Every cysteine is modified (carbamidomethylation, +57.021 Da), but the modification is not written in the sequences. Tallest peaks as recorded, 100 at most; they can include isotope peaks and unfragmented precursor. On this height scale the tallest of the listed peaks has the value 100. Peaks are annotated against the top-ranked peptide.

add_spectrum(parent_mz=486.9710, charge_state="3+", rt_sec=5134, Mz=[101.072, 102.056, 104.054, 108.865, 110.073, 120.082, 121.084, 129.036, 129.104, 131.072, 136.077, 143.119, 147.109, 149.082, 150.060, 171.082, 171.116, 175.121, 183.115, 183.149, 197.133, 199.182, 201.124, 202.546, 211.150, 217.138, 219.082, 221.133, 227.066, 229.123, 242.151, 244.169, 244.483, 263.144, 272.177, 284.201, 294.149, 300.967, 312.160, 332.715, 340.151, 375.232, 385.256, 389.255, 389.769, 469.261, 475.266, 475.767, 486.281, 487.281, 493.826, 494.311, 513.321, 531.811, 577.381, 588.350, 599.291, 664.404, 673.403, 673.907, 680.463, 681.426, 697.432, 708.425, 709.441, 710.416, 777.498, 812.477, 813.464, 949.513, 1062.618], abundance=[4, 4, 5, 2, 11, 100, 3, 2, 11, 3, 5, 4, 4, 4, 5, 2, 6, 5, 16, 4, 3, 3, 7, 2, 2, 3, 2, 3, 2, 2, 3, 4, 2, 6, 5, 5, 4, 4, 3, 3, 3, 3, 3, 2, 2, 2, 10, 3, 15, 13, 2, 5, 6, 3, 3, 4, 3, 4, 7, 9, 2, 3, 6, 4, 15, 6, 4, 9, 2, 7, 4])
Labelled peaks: {"175.121": "y1", "272.177": "y2", "385.256": "y3", "513.321": "y4", "697.432": "y6", "812.477": "y7", "949.513": "y8", "475.266": "y8^2", "1062.618": "y9", "531.811": "y9^2", "588.350": "y10^2", "673.403": "y12^2", "171.116": "b2", "284.201": "b3", "664.404": "y12-18^2", "143.119": "a2", "101.072": "imm(Q)", "110.073": "imm(H)", "475.767": "y8^2+i", "673.907": "y12^2+i"}
Shortlist:
1) LGLLLHDAIQIPR	0.99
Modified residues: none
Formula: C67H115N19O17
Protein's organism: Homo sapiens
Measured neutral mass: 1457.891 Da
Termini: one end was not made by the enzyme
Order taken from the database: A8-I9

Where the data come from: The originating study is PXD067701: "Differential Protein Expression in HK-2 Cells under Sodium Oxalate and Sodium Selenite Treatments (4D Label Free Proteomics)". The sample was sourced from Homo sapiens. Sample conditions: strain: HK-2; material: cells. Proteolysis was carried out with trypsin. How were the spectra acquired? On Q Exactive, using HCD.